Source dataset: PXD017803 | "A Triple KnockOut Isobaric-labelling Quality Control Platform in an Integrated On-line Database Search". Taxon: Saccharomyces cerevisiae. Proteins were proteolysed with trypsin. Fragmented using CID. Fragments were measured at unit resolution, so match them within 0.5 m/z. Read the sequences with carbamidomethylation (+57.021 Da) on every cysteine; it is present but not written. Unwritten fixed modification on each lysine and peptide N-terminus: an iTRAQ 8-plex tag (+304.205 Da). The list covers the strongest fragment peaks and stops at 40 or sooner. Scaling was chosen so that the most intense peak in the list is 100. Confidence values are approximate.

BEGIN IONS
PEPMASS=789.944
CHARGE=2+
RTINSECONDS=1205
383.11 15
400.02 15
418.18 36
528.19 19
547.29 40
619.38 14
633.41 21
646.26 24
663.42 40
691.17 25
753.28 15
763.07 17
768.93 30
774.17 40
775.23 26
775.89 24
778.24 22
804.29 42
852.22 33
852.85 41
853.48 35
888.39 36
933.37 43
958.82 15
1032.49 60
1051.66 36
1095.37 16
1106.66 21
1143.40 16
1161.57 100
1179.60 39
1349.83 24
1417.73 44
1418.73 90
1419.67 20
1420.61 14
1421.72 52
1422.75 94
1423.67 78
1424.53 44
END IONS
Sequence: IEVEIYQPQR (secure)
Modifications: only the fixed ones | Monoisotopic mass: 1577.8720 Da | Share of listed intensity explained: 36% | Source protein: RNA annealing protein YRA2 (YRA2, P36036) | Protein's organism: Saccharomyces cerevisiae
Peaks accounted for:
mz,ion
383.11,y3-17
400.02,y3
418.18,b1
528.19,y4
547.29,b2
646.26,b3
691.17,y5
804.29,y6
888.39,b5
933.37,y7
1032.49,y8
1143.40,y9-18
1161.57,y9
1179.60,b7